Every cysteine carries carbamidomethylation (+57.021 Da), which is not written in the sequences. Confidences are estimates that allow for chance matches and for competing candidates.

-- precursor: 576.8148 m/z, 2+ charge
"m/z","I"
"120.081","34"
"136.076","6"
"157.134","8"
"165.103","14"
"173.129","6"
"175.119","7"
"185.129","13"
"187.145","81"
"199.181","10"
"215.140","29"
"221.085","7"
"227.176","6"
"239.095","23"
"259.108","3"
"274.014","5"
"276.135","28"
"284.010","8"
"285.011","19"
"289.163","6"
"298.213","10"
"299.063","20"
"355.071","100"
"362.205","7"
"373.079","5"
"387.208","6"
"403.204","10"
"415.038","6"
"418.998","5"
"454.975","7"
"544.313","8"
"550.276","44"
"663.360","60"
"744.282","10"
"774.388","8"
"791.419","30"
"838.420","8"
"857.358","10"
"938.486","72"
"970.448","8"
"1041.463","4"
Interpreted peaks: 175.119 y1 +R; 289.163 y2 +N; 403.204 y3 +N; 550.276 y4 +F; 663.360 y5 +I; 791.419 y6 +Q; 938.486 y7 +F; 215.140 b2 +TI; 362.205 b3 +F; 774.388 y6-NH3; 187.145 a2; 276.135 FQ internal; 120.081 imm(F)
Candidate peptides: {"TIFQIFNNR": "99%"}
Calculated mass: 1151.6087 Da
Intensity explained: 55%
Observed mass: 1151.615 Da
Residues whose order the peaks leave open: T1-I2

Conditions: The sample is from Homo sapiens. Spectra were acquired by HCD fragmentation.